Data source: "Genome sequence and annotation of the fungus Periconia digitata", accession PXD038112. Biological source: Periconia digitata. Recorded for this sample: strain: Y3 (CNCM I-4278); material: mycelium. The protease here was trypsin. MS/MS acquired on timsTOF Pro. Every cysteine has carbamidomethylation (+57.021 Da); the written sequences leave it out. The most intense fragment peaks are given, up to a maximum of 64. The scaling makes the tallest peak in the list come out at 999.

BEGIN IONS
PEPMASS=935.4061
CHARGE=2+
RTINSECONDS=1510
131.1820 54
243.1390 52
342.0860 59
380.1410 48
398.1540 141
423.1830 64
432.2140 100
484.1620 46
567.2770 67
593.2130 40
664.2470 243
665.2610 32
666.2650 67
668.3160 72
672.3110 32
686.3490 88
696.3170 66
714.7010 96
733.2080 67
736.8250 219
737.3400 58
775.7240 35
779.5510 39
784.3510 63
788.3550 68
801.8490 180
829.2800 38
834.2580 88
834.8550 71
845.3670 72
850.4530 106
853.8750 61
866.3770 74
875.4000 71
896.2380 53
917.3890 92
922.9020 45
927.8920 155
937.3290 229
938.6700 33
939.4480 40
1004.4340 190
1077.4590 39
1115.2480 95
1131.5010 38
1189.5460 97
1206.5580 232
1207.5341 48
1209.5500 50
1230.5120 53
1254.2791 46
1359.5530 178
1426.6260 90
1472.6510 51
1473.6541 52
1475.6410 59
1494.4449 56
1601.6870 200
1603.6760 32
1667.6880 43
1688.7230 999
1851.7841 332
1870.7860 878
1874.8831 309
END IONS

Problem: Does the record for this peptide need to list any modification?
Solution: None.

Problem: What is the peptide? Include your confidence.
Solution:
#1 ANEEGYPKDPEEIESY: 99%

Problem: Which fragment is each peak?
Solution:
y3-18	380.1410
y3	398.1540
b5-17	484.1620
int PKDPE	567.2770
b6	664.2470
int PKDPEE	696.3170
b13^2+	736.8250
y7	866.3770
b9	1004.4340
y10-17	1189.5460
y10	1206.5580
b11	1230.5120
b12	1359.5530
y12	1426.6260
b13	1472.6510
b13 isotope	1473.6541
b14	1601.6870
y14-17	1667.6880
b15	1688.7230

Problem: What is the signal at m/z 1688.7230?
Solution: For m/z 1688.7230, the assignment is b15: the first 15 residues (ANEEGYPKDPEEIES), charge 1+.